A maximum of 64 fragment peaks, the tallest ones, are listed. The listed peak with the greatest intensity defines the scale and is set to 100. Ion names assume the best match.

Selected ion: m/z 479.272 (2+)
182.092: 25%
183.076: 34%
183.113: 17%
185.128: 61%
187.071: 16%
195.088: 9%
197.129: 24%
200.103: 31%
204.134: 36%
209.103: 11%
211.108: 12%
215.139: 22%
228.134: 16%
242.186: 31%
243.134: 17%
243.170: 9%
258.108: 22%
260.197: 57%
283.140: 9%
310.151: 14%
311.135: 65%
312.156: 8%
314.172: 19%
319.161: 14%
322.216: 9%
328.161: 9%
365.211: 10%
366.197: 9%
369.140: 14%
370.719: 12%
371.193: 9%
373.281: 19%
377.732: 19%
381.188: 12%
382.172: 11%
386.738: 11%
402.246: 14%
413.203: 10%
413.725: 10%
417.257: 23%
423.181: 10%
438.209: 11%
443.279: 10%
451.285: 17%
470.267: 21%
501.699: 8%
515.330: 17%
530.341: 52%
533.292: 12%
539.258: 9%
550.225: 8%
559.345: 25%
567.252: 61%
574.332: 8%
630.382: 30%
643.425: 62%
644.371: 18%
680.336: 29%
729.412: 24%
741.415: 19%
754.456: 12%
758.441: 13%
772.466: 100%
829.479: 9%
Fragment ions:
260.197,y2
373.281,y3
559.345,y5
630.382,y6
758.441,y7
829.479,y8
200.103,b2
328.161,b3
413.725,b8++
242.186,y2-H2O
243.170,y2-NH3
741.415,y7-NH3
370.719,y7-H2O++
182.092,b2-H2O
183.076,b2-NH3
310.151,b3-H2O
311.135,b3-NH3
381.188,b4-H2O
382.172,b4-NH3
438.209,b5-H2O
567.252,b6-H2O
680.336,b7-H2O
470.267,prec-H2O++
258.108,internal AGE
371.193,internal AGEL
Proposed sequence: QAQAGELKL, 0.99
Molecular formula: C41H72N12O14 | Theoretical neutral mass: 956.5291 Da | Bonds covered: 7 of 8 | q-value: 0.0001 | From protein: OmpA family protein (CT1353, Q8KCR0) | Organism: Chlorobaculum tepidum | Precursor neutral mass: 956.529 Da | Order taken from the database: G5-E6
Apparently also in the isolation window: ALELLNRK, 2+, precursor 478.80. Ions: b2 185.128, b3 314.172, y3 417.257, y4 530.341, y5 643.425, y6 772.466

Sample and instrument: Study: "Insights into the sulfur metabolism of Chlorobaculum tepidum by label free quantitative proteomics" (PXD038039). Sampled organism(s): Chlorobaculum tepidum TLS. Lysis in S-TRAP buffer, TCEP/IAA, S-TRAP digestion, C18 desalting; nanoLC (C18, 45 min gradient for globules, 180 min for cells) on Orbitrap Fusion Lumos, DDA, HCD. The sample: material: whole cell lysate; time: 20 hours post incubation. Peptides were generated by digestion with trypsin. Tandem mass spectra were obtained by HCD.